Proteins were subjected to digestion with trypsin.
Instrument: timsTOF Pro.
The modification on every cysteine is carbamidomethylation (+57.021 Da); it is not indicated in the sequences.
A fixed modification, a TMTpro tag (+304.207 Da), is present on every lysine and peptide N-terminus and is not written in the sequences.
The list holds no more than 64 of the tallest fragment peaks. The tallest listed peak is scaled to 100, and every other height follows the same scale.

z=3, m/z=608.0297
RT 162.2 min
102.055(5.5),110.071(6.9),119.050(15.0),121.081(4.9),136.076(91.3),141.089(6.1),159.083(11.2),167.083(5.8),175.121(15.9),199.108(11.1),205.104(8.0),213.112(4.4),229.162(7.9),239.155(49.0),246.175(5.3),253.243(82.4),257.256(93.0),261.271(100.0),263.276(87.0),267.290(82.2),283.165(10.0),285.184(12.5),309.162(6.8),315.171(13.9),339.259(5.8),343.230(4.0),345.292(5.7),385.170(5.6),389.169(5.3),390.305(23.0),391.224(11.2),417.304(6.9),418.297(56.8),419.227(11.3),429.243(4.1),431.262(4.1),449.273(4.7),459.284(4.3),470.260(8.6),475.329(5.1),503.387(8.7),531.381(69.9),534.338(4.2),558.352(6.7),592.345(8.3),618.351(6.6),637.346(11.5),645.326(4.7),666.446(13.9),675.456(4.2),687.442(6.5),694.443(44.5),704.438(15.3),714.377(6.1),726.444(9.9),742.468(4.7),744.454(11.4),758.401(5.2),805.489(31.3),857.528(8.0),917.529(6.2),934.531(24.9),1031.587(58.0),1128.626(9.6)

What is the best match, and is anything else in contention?
1. LLYPPETGLFLVR (99%)

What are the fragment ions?
102.055 (imm E); 136.076 (imm Y); 175.121 (y1); 385.170 (PETG internal); 390.305 (a1); 418.297 (b1); 419.227 (TGLF internal); 431.262 (GLFL internal); 503.387 (a2); 531.381 (b2); 534.338 (y4); 637.346 (y11-H2O++); 645.326 (PETGLF internal); 666.446 (a3); 694.443 (b3); 704.438 (y6); 805.489 (y7); 934.531 (y8); 1031.587 (y9)

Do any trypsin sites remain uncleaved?
The peptide contains none.

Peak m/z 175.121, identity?
The annotation at m/z 175.121 is y1, which stands for the last residue (R), charge 1+.